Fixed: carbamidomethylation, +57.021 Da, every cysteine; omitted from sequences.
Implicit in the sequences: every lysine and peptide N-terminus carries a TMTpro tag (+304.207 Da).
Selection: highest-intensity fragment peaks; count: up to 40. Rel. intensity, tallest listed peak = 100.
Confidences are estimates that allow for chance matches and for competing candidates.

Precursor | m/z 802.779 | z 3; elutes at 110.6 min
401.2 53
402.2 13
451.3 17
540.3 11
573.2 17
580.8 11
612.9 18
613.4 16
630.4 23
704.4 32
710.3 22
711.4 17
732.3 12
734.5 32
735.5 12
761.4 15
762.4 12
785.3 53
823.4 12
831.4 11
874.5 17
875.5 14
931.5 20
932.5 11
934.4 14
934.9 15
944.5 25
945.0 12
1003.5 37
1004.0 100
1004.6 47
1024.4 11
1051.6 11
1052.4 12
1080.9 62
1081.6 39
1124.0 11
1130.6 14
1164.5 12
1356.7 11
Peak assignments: 401.2 -> y3 +PER, 573.2 -> y5 +GD, 710.3 -> y6 +H, 823.4 -> y7 +L, 1051.6 -> y9 +DL, 1164.5 -> y10 +L, 761.4 -> b4, 874.5 -> b5 +L, 931.5 -> b6 +G, 1004.0 -> b16(2+), 1052.4 -> b17(2+) +P, 612.9 -> b9-18(2+), 402.2 -> y3 isotope, 932.5 -> b6 isotope
Candidate sequences:
* VLEDLGPTLLDLLHGDPER | near certain
Monoisotopic mass: 2405.3127 Da
Cleavages seen: 10 of 18

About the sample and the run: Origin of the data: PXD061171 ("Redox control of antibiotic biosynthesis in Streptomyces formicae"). The sample was obtained from Streptomyces formicae. Sample details: material: whole-cell biomass; medium: SFM agar; time: 5 days growth. enzyme=trypsin. Acquired on Orbitrap Eclipse with CID. The fragment scans are low resolution (about ±0.5 m/z).